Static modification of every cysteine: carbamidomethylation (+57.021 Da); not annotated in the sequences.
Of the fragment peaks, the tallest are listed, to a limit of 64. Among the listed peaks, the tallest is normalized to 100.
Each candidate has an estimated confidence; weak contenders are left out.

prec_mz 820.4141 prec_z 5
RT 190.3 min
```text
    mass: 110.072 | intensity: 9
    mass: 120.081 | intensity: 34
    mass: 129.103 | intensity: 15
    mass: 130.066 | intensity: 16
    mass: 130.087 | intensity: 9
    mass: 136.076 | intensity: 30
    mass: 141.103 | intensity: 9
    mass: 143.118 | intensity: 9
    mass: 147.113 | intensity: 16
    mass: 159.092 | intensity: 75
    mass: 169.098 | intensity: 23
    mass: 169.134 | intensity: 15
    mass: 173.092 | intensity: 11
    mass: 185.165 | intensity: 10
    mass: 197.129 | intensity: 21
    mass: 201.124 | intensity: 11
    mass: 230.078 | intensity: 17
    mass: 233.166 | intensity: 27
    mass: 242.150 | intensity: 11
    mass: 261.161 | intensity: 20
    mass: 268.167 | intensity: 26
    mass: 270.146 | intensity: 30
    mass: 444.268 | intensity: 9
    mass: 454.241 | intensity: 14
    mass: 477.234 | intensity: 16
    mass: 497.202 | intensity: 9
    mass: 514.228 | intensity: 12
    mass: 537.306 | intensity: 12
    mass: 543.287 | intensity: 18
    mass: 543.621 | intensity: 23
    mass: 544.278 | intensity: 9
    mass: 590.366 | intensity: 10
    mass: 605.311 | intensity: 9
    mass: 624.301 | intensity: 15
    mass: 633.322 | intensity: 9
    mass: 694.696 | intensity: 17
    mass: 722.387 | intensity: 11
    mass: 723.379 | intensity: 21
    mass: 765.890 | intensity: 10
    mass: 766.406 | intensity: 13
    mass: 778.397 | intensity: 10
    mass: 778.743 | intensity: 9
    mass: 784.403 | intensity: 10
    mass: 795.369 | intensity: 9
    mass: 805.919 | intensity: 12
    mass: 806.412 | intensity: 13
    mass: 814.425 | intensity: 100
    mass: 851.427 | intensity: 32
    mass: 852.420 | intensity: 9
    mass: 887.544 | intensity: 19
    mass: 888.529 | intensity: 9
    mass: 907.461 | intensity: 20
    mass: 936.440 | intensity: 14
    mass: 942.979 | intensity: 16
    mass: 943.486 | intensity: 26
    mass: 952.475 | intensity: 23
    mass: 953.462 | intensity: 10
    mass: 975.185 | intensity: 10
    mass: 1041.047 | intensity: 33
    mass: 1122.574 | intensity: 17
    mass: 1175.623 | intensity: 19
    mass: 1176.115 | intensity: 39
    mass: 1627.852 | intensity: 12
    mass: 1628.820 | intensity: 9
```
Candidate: LFATEATSDWLN(+0.98)ANNVPATPVAWPSQEGQNPSLSSIRK - 30%; LFATEATSDWLNAN(+0.98)NVPATPVAWPSQEGQNPSLSSIRK - 30%; LFATEATSDWLNANN(+0.98)VPATPVAWPSQEGQNPSLSSIRK - 30%; another sequence or form - 10%
Protein: Carbamoyl-phosphate synthase [ammonia], mitochondrial (CPS1, P31327)
Taxon: Homo sapiens
Precursor neutral mass: 4097.034 Da
Peak identities under the best match: immonium F = 120.081, y1-H2O+ = 129.103, y1-NH3+ = 130.087, int PA-CO = 141.103, y1+ = 147.113, immonium W = 159.092, int PA = 169.098, int VP-CO = 169.134, int AT = 173.092, int VP = 197.129, int SL = 201.124, a2+ = 233.166, b2+ = 261.161, int VPA = 268.167, int PAT = 270.146, y8++ = 444.268, int PATPVA = 537.306, y15+++ = 543.287, y15+++ M+1 = 543.621, b5-H2O+ = 544.278, y5+ = 590.366, y16+++ = 605.311, b6+ = 633.322, y13++ = 722.387, y14++ = 765.890, y15-NH3++ = 805.919, y15++ = 814.425, y8+ = 887.544, y16++ = 907.461, b9+ = 936.440, y17++ = 942.979, y17++ M+1 = 943.486, y19++ = 1041.047, y22++ = 1175.623, y22++ M+1 = 1176.115, y15+ = 1627.852

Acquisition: Sample species: Homo sapiens. Sample details: method: Q Exactive, LC-MS/MS. Proteins were proteolysed with trypsin. MS2 fragmentation method: HCD.